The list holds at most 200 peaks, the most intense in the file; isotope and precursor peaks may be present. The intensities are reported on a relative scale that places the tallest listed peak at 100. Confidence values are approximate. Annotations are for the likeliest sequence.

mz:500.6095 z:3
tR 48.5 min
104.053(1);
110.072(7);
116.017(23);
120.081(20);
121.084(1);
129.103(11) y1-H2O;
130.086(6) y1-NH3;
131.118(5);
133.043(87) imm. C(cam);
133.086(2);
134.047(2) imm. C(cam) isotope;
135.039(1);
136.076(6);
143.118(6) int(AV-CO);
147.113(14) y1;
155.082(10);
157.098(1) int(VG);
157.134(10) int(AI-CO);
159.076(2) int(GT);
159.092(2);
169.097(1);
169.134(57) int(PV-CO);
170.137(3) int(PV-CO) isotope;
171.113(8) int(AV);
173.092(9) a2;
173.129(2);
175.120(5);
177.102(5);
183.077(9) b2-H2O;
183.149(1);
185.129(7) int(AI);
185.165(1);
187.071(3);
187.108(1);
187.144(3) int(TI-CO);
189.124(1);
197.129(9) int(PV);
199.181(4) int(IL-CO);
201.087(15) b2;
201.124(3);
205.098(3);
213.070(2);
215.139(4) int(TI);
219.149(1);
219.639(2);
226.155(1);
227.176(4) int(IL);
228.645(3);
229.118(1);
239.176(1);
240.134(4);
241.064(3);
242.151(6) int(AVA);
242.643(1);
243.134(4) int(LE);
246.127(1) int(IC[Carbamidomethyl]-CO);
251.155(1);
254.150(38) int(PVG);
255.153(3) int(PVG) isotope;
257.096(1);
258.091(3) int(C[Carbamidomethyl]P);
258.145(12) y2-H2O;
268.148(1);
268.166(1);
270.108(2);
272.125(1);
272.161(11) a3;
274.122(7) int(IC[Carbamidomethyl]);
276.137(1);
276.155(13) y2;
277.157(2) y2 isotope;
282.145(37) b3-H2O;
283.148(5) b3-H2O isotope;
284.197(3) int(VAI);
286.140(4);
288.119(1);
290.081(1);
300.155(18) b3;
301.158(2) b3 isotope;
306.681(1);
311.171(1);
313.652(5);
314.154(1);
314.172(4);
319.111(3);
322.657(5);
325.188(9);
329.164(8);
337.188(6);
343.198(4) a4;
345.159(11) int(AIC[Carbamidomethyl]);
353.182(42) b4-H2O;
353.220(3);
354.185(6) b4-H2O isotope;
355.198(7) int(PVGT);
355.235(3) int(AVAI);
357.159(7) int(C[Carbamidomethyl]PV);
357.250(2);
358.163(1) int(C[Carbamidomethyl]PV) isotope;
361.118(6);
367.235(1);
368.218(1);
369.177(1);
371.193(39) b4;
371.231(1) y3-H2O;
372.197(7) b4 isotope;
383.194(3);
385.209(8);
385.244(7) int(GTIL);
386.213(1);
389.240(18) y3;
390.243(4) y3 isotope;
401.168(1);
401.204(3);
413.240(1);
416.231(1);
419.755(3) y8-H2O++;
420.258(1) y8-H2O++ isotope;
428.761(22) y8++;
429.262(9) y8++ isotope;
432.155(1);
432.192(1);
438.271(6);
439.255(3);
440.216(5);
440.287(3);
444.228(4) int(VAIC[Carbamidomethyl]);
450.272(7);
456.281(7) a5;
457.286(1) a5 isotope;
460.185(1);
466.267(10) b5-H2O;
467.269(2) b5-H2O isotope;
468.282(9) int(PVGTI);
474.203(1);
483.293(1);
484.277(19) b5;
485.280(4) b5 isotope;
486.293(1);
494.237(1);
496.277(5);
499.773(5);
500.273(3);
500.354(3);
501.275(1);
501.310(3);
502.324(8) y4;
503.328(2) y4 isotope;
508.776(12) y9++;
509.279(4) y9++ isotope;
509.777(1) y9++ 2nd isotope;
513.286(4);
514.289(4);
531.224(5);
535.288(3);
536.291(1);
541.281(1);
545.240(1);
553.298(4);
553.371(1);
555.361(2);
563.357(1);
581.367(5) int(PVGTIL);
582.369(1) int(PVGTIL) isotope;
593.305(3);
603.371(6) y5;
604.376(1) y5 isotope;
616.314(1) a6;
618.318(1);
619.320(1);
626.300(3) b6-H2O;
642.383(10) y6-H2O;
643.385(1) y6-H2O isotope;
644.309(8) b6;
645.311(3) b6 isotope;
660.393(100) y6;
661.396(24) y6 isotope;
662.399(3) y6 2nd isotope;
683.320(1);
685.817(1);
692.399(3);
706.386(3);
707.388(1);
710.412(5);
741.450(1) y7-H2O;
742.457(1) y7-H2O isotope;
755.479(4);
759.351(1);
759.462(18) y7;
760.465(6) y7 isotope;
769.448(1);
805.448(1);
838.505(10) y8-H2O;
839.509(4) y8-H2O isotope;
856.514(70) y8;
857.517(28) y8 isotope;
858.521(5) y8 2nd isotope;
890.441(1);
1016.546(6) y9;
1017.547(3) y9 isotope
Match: EAVAIC[Carbamidomethyl]PVGTILEK (99%)
PTMs: carbamidomethylation on C6
Formula: C66H114N16O21S
Mass error: +0.1 ppm
Matched intensity: 76%
Bonds covered: 12 of 13

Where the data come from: Sample source (organism): Cupriavidus necator H16. Experimental condition: strain: H16 (DSM 428); genome: GCA_000009285.2; material: whole cells; setting: chemostat steady state; medium: minimal medium, ammonium limitation (fructose carbon source); dilution rate: 0.25 per hour. Cleaved with trypsin. Acquisition details: instrument Q Exactive HF, fragmentation HCD.